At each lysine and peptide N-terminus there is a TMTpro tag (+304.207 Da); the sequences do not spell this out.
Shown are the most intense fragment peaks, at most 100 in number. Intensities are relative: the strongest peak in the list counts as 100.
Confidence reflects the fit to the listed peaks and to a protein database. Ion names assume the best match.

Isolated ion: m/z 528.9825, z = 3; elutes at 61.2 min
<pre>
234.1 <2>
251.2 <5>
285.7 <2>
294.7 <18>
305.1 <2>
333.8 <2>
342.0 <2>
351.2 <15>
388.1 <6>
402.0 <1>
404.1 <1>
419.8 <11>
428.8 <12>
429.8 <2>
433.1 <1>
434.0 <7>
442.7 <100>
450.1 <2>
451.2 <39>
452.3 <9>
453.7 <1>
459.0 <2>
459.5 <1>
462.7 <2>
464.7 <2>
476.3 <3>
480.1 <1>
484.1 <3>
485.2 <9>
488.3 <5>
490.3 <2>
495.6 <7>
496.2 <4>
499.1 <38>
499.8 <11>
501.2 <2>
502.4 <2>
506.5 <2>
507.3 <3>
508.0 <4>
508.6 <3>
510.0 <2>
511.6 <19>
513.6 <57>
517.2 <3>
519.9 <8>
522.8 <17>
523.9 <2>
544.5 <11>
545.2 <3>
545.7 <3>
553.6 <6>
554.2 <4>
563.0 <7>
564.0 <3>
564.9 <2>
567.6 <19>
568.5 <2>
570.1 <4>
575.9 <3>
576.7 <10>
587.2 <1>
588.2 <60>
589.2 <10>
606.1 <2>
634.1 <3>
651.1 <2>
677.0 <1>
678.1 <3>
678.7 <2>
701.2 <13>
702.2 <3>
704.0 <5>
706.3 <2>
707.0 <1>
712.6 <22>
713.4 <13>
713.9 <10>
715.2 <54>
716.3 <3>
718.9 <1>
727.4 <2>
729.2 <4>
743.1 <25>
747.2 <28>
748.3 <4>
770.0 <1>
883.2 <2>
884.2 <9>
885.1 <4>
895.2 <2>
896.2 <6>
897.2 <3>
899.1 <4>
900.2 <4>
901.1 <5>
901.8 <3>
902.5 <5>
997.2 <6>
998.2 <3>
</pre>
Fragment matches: 294.7 (y2^2); 351.2 (y3^2); 419.8 (y4^2); 442.7 (b5^2); 451.2 (y1); 452.3 (y1 13C); 476.3 (y5^2); 499.1 (b6^2); 511.6 (y6^2); 522.8 (precursor-H2O^3); 563.0 (b2); 564.0 (b2 13C); 576.7 (y7^2); 588.2 (y2); 589.2 (y2 13C); 634.1 (b3); 701.2 (y3); 702.2 (y3 13C); 747.2 (b4); 748.3 (b4 13C); 884.2 (b5); 885.1 (b5 13C)
Top hit: EEALHLHK [0.99]
Calculated mass: 1583.9281 Da
Precursor mass error: -1.5 ppm
Share of listed intensity explained: 49%
Residues whose order the peaks leave open: none

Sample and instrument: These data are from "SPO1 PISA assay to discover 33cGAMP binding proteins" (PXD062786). Source species: Bacillus phage SPO1. The sample: material: phage-infected cell lysate; extract: soluble protein after heat treatment (PISA); multiplexed conditions: buffer control, 3′3′-cGAMP 200 µM, 3′3′-cGG 200 µM; heat gradient 48–58 °C. Proteins were cut into peptides with trypsin. Acquisition: CID on Orbitrap Eclipse. Low-resolution MS/MS; allow 0.5 m/z on fragment masses.